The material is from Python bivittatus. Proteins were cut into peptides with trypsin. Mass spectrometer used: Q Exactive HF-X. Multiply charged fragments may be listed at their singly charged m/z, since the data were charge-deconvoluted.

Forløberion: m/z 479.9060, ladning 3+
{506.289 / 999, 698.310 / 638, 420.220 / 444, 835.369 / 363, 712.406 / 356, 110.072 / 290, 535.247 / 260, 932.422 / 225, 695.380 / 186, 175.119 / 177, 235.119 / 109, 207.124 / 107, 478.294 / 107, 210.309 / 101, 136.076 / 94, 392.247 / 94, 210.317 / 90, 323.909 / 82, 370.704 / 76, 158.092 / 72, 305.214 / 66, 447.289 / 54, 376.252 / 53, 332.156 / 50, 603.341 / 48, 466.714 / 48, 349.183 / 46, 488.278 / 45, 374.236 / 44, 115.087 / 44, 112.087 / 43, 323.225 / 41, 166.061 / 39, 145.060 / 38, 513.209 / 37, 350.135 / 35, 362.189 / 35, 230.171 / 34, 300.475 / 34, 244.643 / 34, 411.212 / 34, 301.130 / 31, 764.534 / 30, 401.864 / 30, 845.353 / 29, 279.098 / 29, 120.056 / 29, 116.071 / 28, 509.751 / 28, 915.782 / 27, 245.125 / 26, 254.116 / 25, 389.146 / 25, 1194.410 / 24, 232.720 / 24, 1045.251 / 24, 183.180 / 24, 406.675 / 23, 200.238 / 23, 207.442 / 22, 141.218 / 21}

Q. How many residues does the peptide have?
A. The peptide is 10 residues long.

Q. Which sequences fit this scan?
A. [TMTpro]-SNPHYDASSR
Match probability: 99%
Other possibilities: nothing close

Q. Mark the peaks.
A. 110.072 (immonium H); 112.087 (immonium R-17); 136.076 (immonium Y); 158.092 (y1-17); 175.119 (y1); 207.124 (PH-28 internal); 235.119 (PH internal); 245.125 (y2-17); 279.098 (YD internal); 301.130 (HY internal); 305.214 (intact tag); 332.156 (y3-17); 349.183 (y3); 350.135 (YDA internal); 362.189 (b4-17(2+)); 370.704 (b4(2+)); 392.247 (b1); 420.220 (y4); 466.714 (y8(2+)); 478.294 (a2); 488.278 (b2-18); 506.289 (b2); 509.751 (b6(2+)); 513.209 (PHYD internal); 535.247 (y5); 603.341 (b3); 698.310 (y6); 835.369 (y7); 932.422 (y8)

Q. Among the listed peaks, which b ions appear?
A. b1, b2, b3, b4 and b6.

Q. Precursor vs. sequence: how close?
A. Compared with the calculated m/z (479.9062), the error amounts to -0.5 ppm.